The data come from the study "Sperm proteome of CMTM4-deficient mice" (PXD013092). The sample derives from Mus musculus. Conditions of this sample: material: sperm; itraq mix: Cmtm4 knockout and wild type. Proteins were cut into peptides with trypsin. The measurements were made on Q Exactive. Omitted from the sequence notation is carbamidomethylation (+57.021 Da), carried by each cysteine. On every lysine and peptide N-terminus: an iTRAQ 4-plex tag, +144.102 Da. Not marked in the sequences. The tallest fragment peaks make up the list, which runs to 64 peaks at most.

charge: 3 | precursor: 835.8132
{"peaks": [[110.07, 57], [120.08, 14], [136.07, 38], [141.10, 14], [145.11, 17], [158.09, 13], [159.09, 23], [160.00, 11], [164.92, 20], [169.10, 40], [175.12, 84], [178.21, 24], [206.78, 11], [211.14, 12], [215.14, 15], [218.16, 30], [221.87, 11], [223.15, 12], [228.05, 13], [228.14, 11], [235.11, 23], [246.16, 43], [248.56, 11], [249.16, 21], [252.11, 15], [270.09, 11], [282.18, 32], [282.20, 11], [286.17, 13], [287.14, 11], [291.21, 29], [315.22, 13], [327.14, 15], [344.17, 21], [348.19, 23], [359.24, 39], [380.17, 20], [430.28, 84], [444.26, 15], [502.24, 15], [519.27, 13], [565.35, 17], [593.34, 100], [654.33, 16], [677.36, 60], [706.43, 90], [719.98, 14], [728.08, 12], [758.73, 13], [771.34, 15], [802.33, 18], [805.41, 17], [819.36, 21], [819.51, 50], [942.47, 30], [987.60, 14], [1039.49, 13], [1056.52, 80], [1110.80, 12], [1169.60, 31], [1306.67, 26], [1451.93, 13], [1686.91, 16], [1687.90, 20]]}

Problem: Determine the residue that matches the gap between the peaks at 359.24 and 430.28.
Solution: The peaks are 71.04 apart, matching alanine (A) with residue mass 71.04.

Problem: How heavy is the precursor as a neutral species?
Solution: 2504.418 Da, obtained as 3 × (m/z − 1.00728).

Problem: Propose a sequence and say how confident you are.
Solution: TLAYLLPAIVHINHQPYLER
Match probability: 90%

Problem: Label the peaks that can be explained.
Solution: imm(H) 110.07 | imm(Y) 136.07 | internal PA-28 141.10 | intact tag 145.11 | y1-17 158.09 | internal PA 169.10 | y1 175.12 | internal LP 211.14 | a1 218.16 | internal IN 228.14 | internal AY 235.11 | b1 246.16 | internal NH 252.11 | internal LPA 282.18 | y2-17 287.14 | internal LAY 348.19 | b2 359.24 | internal NHQ 380.17 | b3 430.28 | a4 565.35 | b4 593.34 | y5 677.36 | b5 706.43 | y6 805.41 | b6 819.51 | y7 942.47 | b8 987.60 | y8-17 1039.49 | y8 1056.52 | y9 1169.60 | y10 1306.67 | y14 1686.91

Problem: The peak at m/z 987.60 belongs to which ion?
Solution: m/z 987.60: b8, the first 8 residues (TLAYLLPA), charge 1+.

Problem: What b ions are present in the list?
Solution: b1, b2, b3, b4, b5, b6 and b8.

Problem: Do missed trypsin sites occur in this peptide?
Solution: None present.